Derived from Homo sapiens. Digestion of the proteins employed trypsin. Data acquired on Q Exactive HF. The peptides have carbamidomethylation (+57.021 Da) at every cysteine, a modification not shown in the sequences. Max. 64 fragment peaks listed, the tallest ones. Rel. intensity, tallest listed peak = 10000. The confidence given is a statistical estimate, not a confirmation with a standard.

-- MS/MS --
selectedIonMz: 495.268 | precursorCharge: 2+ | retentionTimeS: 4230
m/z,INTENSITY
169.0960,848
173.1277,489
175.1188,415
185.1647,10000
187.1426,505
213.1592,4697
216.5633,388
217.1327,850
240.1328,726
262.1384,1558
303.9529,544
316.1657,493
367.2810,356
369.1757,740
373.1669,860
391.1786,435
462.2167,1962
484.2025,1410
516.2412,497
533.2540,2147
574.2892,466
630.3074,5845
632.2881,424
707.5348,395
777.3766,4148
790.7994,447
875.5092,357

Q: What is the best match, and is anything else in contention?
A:
1) VIFPAAEDK (0.99)

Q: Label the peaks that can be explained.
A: 169.0960 -> int. PA | 185.1647 -> a2+ | 213.1592 -> b2+ | 240.1328 -> int. PAA | 262.1384 -> y2+ | 316.1657 -> int. FPA | 369.1757 -> int. PAAE | 373.1669 -> y3-H2O+ | 391.1786 -> y3+ | 462.2167 -> y4+ | 484.2025 -> int. PAAED | 533.2540 -> y5+ | 630.3074 -> y6+ | 777.3766 -> y7+

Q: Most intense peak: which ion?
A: The identity of the m/z 185.1647 peak is a2+: the first 2 residues (VI), charge 1+, minus CO.

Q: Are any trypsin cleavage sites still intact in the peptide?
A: No site was missed.